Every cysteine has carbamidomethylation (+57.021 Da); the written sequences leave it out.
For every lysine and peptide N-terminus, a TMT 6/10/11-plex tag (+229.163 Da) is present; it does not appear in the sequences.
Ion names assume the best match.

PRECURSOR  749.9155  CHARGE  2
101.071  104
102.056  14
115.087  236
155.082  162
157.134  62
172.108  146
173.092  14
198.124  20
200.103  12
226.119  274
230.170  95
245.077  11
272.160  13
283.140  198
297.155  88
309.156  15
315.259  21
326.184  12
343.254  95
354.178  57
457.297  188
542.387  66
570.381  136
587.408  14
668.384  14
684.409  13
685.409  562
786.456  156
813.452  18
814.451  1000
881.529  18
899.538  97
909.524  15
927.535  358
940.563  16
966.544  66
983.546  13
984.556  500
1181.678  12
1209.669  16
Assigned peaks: 343.25 is b(1) | 457.30 is b(2) | 570.38 is b(3) | 685.41 is b(4) | 814.45 is b(5) | 927.54 is b(6) | 984.56 is b(7) | 1209.67 is b(9) | 272.16 is y(3)-H2O | 668.38 is b(4)-NH3 | 909.52 is b(6)-H2O | 966.54 is b(7)-H2O | 315.26 is a(1) | 542.39 is a(3) | 786.46 is a(5) | 899.54 is a(6) | 1181.68 is a(9) | 155.08 is internal GP | 172.11 is internal QA-CO | 198.12 is internal PQ-CO | 200.10 is internal QA | 226.12 is internal PQ | 245.08 is internal DE | 283.14 is internal GPQ | 297.16 is internal PQA | 354.18 is internal GPQA | 101.07 is Imm-Q | 102.06 is Imm-E | 230.17 is cleaved tag
Interpretation: LNIDEIGPQALS 0.99
Formula: C63[13C]4H112N15[15N]O22; Monoisotopic mass: 1497.8242 Da; Share of listed intensity explained: 91%; Bond coverage: 8 of 11; Observed mass: 1497.816 Da; Cleavage: one end was not made by the enzyme

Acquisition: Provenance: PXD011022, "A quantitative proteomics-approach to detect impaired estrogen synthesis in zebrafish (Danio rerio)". The specimen is from Danio rerio. Sample details: material: liver; time: 21 days exposure. Cleavage enzyme: trypsin. Measurements were performed with Q Exactive as the instrument.